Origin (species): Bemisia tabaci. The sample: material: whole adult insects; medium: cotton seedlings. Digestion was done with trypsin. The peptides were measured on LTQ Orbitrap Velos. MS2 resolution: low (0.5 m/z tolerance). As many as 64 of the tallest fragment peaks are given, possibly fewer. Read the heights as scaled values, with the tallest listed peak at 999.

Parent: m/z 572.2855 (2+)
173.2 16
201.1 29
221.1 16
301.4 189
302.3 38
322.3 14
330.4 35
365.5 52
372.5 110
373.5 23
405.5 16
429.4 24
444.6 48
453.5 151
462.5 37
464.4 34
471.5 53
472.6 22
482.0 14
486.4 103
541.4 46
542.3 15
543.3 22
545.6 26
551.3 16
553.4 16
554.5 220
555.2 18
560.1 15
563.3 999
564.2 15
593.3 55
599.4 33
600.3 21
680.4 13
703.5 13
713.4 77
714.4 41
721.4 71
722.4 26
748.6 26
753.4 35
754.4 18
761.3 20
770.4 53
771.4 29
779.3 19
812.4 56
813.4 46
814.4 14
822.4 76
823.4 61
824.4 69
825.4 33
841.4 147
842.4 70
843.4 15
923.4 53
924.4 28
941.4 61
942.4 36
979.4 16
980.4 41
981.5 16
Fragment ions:
593.3 → y5
721.4 → y6 +Q
822.4 → y7 +T
923.4 → y8 +T
201.1 → y2-NH3
563.3 → precursor-H2O++
722.4 → y6 13C
924.4 → y8 13C
Peptide: YGTTQEVFAK (firm)
Molecular formula: C52H78N12O17; Precursor mass error: -3.8 ppm; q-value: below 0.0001